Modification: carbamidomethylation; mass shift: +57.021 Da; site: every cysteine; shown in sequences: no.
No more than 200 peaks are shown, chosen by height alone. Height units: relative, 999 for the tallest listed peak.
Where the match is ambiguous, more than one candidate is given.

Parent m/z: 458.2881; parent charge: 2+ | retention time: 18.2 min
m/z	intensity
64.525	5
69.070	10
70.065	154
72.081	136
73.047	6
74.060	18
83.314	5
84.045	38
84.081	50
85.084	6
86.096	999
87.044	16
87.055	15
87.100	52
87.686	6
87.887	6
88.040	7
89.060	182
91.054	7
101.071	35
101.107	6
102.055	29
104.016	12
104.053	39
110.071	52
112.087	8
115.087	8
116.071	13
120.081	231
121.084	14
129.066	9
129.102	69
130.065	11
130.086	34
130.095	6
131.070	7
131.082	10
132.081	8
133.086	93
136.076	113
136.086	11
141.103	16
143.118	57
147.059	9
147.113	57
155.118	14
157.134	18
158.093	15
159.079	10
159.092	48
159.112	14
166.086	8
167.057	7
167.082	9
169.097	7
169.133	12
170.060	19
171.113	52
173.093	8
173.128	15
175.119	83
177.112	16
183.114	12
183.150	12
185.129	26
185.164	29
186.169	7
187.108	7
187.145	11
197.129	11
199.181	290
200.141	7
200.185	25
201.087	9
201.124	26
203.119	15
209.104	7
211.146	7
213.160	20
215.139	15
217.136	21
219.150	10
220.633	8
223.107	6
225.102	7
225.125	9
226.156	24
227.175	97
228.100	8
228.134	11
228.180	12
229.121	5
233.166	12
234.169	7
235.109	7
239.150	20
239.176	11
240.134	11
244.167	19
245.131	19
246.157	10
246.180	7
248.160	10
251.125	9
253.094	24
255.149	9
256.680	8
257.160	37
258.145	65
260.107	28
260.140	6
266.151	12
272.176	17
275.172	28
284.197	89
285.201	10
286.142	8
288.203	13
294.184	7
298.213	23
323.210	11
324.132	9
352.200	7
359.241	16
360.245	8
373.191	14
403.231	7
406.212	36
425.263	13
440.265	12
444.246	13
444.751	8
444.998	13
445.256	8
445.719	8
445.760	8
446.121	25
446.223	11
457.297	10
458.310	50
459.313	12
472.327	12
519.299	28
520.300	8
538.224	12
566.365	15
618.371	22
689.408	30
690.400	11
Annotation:
147.113 → y1 +K
275.172 → y2 +Q
406.212 → y3 +M
519.299 → y4 +L
618.371 → y5 +V
689.408 → y6 +A
227.175 → b2 +LL
298.213 → b3 +A
129.102 → y1-H2O
130.086 → y1-NH3
257.160 → y2-H2O
258.145 → y2-NH3
199.181 → a2
143.118 → int AV-CO
157.134 → int LA-CO
171.113 → int AV
185.129 → int LA
185.164 → int VL-CO
213.160 → int VL
217.136 → int LM-CO
245.131 → int LM
260.107 → int MQ
284.197 → int LAV
373.191 → int LMQ
72.081 → imm V
84.045 → imm Q-NH3
84.081 → imm K-NH3
86.096 → imm L/I
101.071 → imm Q
101.107 → imm K
104.053 → imm M
85.084 → imm K-NH3 13C
87.100 → imm L/I 13C
186.169 → int VL-CO 13C
200.185 → a2 13C
228.180 → b2 13C
285.201 → int LAV 13C
520.300 → y4 13C
Top hit: LLAVLMQK [99%]
PTMs: none
Elemental formula: C42H78N10O10S
Error: -0.7 ppm
Matched intensity: 55%
Cleavages seen: 6 of 7
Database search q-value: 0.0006
Neutral mass: 914.562 Da

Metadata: Protein digestion was performed with trypsin. Instrument: Q Exactive (fragmentation by HCD).